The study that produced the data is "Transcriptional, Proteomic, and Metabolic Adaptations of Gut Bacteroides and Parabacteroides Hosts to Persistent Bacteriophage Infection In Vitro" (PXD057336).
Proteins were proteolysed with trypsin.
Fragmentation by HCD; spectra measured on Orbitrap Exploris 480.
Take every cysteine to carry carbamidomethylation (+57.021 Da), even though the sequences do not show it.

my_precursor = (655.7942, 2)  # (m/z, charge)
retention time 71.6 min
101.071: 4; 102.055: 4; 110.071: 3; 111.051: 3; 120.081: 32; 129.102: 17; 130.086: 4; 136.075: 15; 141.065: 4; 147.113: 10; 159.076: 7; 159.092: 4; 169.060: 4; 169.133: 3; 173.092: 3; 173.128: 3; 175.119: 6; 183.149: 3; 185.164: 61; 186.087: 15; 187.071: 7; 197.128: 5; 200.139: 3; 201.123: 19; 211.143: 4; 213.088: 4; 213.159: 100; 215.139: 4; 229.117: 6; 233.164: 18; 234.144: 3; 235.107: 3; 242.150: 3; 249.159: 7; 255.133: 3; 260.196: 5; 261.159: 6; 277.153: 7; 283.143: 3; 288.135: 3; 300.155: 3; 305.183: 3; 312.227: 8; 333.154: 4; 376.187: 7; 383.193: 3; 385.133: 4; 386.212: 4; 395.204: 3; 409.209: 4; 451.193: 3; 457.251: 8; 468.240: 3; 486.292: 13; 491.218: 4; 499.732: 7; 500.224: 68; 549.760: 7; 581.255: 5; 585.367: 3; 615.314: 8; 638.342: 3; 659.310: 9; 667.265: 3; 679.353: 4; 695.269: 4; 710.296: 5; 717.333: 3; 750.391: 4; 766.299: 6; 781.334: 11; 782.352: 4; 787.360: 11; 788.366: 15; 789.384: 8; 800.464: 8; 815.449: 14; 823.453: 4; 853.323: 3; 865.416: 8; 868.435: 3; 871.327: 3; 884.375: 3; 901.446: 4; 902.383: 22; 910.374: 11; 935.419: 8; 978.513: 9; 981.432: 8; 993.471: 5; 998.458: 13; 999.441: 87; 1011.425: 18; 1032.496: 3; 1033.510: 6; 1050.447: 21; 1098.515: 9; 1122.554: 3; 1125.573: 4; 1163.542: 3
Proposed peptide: N[Deamidated]ALTEAEGDFDK
Match confidence: highly likely, 85%
Runners-up: something else [less likely, 15%]
PTMs: deamidation on N1 | Theoretical neutral mass: 1309.5674 Da | Cleavages seen: 8 of 11 | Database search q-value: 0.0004 | Measured neutral mass: 1309.574 Da
Marked peaks: 147.113 y1 +K; 409.209 y3 +FD; 581.255 y5 +GD; 710.296 y6 +E; 781.334 y7 +A; 910.374 y8 +E; 1011.425 y9 +T; 187.071 b2 +N[Deamidated]A; 300.155 b3 +L; 129.102 y1-H2O; 130.086 y1-NH3; 169.060 b2-H2O; 383.193 b4-H2O; 159.076 a2; 102.055 imm E; 120.081 imm F